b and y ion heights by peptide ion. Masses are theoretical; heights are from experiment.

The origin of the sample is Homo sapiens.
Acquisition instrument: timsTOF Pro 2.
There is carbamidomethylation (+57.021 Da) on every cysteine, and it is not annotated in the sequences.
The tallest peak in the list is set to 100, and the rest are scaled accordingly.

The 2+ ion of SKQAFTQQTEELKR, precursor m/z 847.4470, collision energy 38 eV
344.1928	76	b3
415.2299	27	b4
416.2980	61	y3
545.3406	29	y4
562.2984	80	b5
663.3461	72	b6
674.3832	32	y5
775.4308	40	y6
903.4894	80	y7
1031.5480	47	y8
1132.5957	41	y9
1149.5535	60	b10
1278.5961	31	b11
1279.6641	100	y10
1478.7598	99	y12

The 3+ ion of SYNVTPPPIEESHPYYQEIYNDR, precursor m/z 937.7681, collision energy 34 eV
365.1456	91	b3
464.2140	59	b4
565.2617	84	b5
749.3415	61	y11^2+
857.3788	51	y13^2+
921.9001	59	y14^2+
937.4374	100	y7
1075.4949	69	y17^2+
1098.5466	62	b10
1124.0212	58	y18^2+
1174.5452	80	y19^2+
1281.1008	10	y21^2+

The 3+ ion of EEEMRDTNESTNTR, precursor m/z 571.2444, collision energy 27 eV
259.0925	99	b2
390.2096	52	y3
491.2572	69	y4
578.2892	48	y5
597.2789	86	y10^2+
662.7991	100	y11^2+
707.3318	59	y6
727.3204	28	y12^2+
791.8417	72	y13^2+
891.3513	59	b7

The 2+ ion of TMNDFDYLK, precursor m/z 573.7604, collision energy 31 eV
260.1969	21	y2
347.1384	7	b3
423.2602	16	y3
462.1653	7	b4
538.2872	17	y4
685.3555	27	y5
724.2607	6	b6
800.3825	38	y6
914.4254	100	y7
1045.4659	18	y8

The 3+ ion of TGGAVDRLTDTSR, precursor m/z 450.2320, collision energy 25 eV
262.1510	5	y2
287.1350	3	b4
363.1987	7	y3
386.2034	1	b5
424.7329	12	y7^2+
478.2256	5	y4
482.2463	9	y8^2+
531.7805	13	y9^2+
544.2726	4	b11^2+
567.2991	9	y10^2+
579.2733	6	y5
595.8098	58	y11^2+
624.3206	100	y12^2+
692.3574	5	y6
770.4155	3	b8
986.4902	5	b10

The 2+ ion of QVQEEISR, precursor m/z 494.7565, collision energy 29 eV
228.1343	22	b2
262.1510	24	y2
356.1928	23	b3
375.2350	20	y3
485.2354	25	b4
504.2776	79	y4
614.2780	7	b5
633.3203	55	y5
727.3621	16	b6
761.3788	100	y6
814.3941	16	b7
860.4472	28	y7